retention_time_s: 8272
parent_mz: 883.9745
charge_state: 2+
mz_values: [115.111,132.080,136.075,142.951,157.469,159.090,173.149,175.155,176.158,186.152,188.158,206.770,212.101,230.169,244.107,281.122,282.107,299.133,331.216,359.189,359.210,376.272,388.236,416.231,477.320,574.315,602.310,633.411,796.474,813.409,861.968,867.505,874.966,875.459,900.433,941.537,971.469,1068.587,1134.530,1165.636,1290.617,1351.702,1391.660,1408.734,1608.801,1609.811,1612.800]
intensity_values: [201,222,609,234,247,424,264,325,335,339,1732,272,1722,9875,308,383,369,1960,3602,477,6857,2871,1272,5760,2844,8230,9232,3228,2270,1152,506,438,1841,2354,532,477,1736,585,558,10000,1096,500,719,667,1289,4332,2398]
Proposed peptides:
- [+229.1629]-EGWPNSAYGVTK[+229.1629] - very high, 99%
PTMs: a TMT 6/10/11-plex tag on the N-terminus and a TMT 6/10/11-plex tag on K12 | Molecular formula: C75[13C]8H125N17[15N]2O23 | Monoisotopic mass: 1765.9405 Da | Error: -3.4 ppm | Intensity explained: 86% | Backbone bonds with an ion: 10 of 11 | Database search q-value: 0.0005
Peak labels: immonium Y = 136.08; immonium W = 159.09; PN internal = 212.10; intact tag = 230.17; GW internal = 244.11; PNS-H2O internal = 281.12; PNS internal = 299.13; a1 = 331.22; b1 = 359.21; y1 = 376.27; a2 = 388.24; b2 = 416.23; y2 = 477.32; a3 = 574.32; b3 = 602.31; y4 = 633.41; y5 = 796.47; b5 = 813.41; y6 = 867.51; prec-H2O++ = 874.97; prec-NH3++ = 875.46; b6 = 900.43; b7 = 971.47; y8 = 1068.59; b8 = 1134.53; y9 = 1165.64; b10 = 1290.62; y10 = 1351.70; b11 = 1391.66; y11 = 1408.73

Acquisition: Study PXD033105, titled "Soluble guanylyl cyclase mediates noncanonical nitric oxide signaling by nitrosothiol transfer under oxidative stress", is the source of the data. Species in the dataset: Mus musculus and Rattus norvegicus. Cleavage enzyme: trypsin. The instrument was Q Exactive HF.